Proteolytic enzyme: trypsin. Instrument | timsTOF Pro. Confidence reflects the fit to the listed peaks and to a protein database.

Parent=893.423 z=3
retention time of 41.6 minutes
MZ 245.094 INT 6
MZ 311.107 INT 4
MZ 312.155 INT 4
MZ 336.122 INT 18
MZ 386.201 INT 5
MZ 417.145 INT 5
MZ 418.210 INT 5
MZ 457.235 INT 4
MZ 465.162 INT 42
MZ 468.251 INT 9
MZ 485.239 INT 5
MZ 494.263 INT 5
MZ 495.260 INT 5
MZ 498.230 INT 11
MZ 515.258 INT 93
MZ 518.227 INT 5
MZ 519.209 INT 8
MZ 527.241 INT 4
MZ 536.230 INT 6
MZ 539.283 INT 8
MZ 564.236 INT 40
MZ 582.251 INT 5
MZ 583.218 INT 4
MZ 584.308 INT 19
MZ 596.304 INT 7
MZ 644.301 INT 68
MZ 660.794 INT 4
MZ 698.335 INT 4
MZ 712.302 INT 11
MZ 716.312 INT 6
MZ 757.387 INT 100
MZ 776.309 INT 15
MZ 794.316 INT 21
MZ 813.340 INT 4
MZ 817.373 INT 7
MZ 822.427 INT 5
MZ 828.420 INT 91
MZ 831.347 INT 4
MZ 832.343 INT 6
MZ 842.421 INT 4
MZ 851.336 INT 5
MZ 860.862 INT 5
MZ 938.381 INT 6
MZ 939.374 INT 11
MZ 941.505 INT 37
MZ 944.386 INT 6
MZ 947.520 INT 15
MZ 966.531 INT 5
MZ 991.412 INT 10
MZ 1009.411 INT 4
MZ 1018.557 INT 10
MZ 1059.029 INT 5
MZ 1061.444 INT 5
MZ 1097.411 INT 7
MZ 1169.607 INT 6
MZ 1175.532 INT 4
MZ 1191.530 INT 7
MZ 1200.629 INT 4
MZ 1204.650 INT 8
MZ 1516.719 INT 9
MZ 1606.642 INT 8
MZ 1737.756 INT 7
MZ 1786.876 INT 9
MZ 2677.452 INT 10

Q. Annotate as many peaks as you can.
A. b3 336.122, ASLN internal 386.201, y3 418.210, b4 465.162, y4-NH3 498.230, y4 515.258, b5 564.236, y5 644.301, y6 757.387, b7-H2O 776.309, b7 794.316, y7 828.420, b8 851.336, b9 938.381, y8 941.505, b10-H2O 991.412, b10 1009.411, y10 1169.607, b12-H2O 1191.530, b16-H2O 1606.642, b17 1737.756

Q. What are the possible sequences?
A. DGYEVTEGSASLNGEDLLALEPNER - 99%

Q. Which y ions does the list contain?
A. y3, y4, y5, y6, y7, y8 and y10.